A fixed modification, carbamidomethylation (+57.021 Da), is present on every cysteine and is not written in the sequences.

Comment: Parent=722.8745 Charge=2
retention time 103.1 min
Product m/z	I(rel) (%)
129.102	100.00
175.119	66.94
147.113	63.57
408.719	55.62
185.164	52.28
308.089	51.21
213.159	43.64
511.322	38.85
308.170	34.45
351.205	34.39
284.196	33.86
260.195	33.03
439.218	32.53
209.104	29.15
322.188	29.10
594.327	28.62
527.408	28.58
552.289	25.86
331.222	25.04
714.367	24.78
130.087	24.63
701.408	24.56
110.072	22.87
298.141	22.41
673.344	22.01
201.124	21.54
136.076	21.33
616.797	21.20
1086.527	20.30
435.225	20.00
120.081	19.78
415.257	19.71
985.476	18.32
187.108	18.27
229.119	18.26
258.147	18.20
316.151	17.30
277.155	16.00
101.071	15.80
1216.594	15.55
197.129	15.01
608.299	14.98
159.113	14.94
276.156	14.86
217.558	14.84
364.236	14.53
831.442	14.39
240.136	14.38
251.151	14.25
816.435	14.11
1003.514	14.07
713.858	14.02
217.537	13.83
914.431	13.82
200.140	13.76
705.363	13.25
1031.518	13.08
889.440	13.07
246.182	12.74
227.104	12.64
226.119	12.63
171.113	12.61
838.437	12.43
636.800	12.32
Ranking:
#1 VLETADDIQERR (99%)
Modified residues: none | Elemental formula: C59H101N19O23 | Theoretical neutral mass: 1443.7318 Da | Precursor error: +1.9 ppm | Matched intensity: 28% | Observed mass: 1443.734 Da | Order not fixed by the main ion series: E3-D6, I8-Q9
Fragment assignments: 101.071 [imm. Q], 175.119 [y1], 185.164 [a2], 213.159 [b2], 331.222 [y2], 408.719 [y6 2+], 616.797 [y10 2+], 673.344 [y11 2+], 701.408 [y5], 713.858 [parent-H2O 2+], 714.367 [parent-NH3 2+], 816.435 [y6], 914.431 [y7-NH3], 985.476 [b9], 1086.527 [y9-NH3]

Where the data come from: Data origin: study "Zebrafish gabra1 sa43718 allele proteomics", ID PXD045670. Sampled organism(s): Danio rerio. Sample details: material: whole brain homogenate. The digesting enzyme was trypsin. Which instrument? Q Exactive.